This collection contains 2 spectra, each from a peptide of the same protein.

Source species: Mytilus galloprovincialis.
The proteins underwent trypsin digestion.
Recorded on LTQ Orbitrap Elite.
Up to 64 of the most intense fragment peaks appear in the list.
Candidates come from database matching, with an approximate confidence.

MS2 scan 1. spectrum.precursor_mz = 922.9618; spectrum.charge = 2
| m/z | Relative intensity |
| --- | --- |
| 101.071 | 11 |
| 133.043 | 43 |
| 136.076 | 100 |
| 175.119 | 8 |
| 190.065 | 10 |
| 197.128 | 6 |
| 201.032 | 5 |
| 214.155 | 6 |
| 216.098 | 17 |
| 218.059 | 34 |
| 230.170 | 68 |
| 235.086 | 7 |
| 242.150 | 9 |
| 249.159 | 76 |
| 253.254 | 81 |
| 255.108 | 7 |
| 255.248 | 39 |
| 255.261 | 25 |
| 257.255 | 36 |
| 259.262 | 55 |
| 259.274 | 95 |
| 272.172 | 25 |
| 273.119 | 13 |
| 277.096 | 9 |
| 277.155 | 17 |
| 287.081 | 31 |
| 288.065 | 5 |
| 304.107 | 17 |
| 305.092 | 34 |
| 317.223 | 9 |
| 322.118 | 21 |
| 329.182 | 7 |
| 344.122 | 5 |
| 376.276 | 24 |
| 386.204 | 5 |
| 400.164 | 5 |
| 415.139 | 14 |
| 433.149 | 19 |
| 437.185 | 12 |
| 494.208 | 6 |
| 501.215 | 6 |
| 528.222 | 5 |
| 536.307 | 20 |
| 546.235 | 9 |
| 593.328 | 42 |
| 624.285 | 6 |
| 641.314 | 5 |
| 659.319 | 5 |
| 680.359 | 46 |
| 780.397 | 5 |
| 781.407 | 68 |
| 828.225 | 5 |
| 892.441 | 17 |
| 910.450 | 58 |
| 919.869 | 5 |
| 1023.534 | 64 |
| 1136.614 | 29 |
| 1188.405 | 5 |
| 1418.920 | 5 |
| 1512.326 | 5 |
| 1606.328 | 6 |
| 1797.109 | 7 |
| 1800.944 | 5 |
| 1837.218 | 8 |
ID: YIC[Carbamidomethyl]GSQLLETSGC[Carbamidomethyl]K[TMT6plex]
Assignment confidence: 99%
Assigned peaks: 376.276 (y1); 536.307 (y2); 593.328 (y3); 680.359 (y4); 781.407 (y5); 910.450 (y6); 1023.534 (y7); 1136.614 (y8); 277.155 (b2); 437.185 (b3); 494.208 (b4); 892.441 (y6-H2O); 249.159 (a2); 255.108 (internal GSQ-H2O); 273.119 (internal GSQ); 287.081 (internal C[Carbamidomethyl]GS-H2O); 305.092 (internal C[Carbamidomethyl]GS); 329.182 (internal SQL); 386.204 (internal GSQL); 433.149 (internal C[Carbamidomethyl]GSQ); 101.071 (immonium Q); 133.043 (immonium C(cam)); 136.076 (immonium Y); 230.170 (tag ion)

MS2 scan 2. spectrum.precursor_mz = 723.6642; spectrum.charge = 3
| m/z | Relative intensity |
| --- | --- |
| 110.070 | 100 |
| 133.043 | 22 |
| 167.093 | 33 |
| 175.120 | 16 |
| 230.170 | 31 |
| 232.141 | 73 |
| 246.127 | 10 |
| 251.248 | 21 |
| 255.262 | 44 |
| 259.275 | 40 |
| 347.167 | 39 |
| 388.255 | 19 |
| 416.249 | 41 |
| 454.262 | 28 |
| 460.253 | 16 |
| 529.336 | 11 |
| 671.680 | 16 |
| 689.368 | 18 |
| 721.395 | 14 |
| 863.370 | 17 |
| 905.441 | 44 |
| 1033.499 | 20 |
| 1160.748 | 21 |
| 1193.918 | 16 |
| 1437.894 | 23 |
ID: [TMT6plex]-WIC[Carbamidomethyl]TDQC[Carbamidomethyl]LNC[Carbamidomethyl]EIN[Deamidated]GR
Assignment confidence: 99%
Assigned peaks: 175.120 (y1); 232.141 (y2); 347.167 (y3); 460.253 (y4); 863.370 (y7); 416.249 (b1); 529.336 (b2); 689.368 (b3); 905.441 (b5); 1033.499 (b6); 388.255 (a1); 133.043 (immonium C(cam)); 230.170 (tag ion)

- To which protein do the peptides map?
  Uncharacterized protein (MGAL_10B054671, A0A8B6E647).